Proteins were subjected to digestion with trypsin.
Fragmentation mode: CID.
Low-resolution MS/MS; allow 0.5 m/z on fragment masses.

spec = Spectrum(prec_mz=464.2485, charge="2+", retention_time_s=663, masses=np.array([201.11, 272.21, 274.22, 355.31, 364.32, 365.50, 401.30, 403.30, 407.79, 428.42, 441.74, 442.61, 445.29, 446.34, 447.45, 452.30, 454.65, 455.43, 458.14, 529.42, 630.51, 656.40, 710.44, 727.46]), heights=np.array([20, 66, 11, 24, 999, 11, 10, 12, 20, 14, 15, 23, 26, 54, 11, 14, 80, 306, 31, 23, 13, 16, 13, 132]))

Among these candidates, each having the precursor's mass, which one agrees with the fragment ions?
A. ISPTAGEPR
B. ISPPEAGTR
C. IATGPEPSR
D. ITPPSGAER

Chosen: A (ISPTAGEPR). Tally of matched b and y ions: 10 for A, 5 for B, 1 for C and 1 for D.

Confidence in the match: 99%
Assignments: 272.21 -> y2; 458.14 -> y4; 529.42 -> y5; 727.46 -> y7; 364.32 -> y7 2+; 201.11 -> b2; 355.31 -> y7-H2O 2+; 455.43 -> p-H2O 2+